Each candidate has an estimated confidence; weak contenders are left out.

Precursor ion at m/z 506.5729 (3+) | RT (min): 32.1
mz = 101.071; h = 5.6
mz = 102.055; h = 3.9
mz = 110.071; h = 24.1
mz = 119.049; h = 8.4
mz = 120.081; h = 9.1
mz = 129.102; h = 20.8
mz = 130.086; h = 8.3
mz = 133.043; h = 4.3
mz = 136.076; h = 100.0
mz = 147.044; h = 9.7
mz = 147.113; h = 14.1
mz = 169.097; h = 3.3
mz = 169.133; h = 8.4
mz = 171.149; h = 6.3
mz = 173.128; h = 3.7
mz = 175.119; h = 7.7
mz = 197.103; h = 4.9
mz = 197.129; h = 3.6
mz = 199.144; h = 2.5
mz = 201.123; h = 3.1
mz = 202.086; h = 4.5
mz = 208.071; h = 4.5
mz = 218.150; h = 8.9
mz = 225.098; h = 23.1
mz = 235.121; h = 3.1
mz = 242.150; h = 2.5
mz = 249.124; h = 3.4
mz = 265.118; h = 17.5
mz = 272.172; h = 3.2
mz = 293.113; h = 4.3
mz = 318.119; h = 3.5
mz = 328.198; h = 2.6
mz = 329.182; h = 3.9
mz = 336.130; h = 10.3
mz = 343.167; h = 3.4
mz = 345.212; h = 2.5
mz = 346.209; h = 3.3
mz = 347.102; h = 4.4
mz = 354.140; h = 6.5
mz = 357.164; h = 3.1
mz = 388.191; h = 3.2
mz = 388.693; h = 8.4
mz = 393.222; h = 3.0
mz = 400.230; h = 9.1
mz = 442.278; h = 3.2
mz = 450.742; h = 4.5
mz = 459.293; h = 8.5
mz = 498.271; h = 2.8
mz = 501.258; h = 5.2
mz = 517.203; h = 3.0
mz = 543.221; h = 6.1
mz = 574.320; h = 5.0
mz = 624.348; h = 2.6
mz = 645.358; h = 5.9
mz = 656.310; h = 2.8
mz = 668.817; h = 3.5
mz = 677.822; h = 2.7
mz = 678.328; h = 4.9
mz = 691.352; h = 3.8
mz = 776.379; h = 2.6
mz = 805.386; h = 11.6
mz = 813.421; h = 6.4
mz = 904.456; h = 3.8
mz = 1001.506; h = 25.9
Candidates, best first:
1. YESHPVC(cam)ADLQAK: 0.99
Precursor mass error: -0.8 ppm
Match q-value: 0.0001
Organism: Homo sapiens
Neutral mass: 1516.697 Da
Peak labels: 101.071: imm. Q | 102.055: imm. E | 110.071: imm. H | 129.102: y1-18 | 130.086: y1-17 | 133.043: imm. C(cam) | 136.076: imm. Y | 147.113: y1 | 169.133: int. PV-28 | 197.103: int. SH-28 | 197.129: int. PV | 201.123: y2-17 | 218.150: y2 | 225.098: int. SH | 235.121: int. HP | 242.150: int. LQ | 265.118: a2 | 293.113: b2 | 328.198: y3-18 | 329.182: y3-17 | 336.130: int. ESH-18 | 346.209: y3 | 347.102: int. C(cam)AD | 354.140: int. ESH | 357.164: b6^2+ | 459.293: y4 | 501.258: y9^2+ | 517.203: b4 | 543.221: int. PVC(cam)AD | 574.320: y5 | 645.358: y6 | 656.310: int. PVC(cam)ADL | 668.817: y12-18^2+ | 677.822: y12^2+ | 805.386: y7 | 904.456: y8 | 1001.506: y9

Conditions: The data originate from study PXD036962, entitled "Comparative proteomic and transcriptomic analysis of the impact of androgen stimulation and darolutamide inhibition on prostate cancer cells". Species sampled: Homo sapiens. Conditions of this sample: strain: VCaP; material: prostate cancer cell line. The protein sample was treated with trypsin for digestion. Mass spectrometer: Q Exactive Plus. Fragmentation method: HCD.